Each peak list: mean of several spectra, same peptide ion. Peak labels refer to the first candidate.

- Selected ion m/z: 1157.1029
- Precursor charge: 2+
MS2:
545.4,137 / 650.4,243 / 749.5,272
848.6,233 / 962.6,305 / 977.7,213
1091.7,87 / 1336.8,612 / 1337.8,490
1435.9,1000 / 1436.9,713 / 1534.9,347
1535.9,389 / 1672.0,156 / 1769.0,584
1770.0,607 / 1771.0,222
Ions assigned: y(5) at 650.4; y(6) at 749.5; y(7) at 848.6; y(8) at 962.6; y(11) at 1336.8; y(12) at 1435.9; y(13) at 1534.9; y(14) at 1672.0; y(15) at 1769.0; b(5) at 545.4; b(9) at 977.7; b(10) at 1091.7; y(11)+i at 1337.8; y(12)+i at 1436.9; y(13)+i at 1535.9; y(15)+i at 1770.0
Candidate peptides: {"SSELQPHVVNFLNVVVDNFR": "confident, 99%"}
Chemical formula: C104H161N29O31; Calculated mass: 2312.1913 Da; Order not shown by the fragments: S1-Q5, F11-L12, V16-R20

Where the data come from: Species sampled: Zea mays. The technique used to fragment the peptides was HCD. Fragment m/z values are accurate only to about 0.5.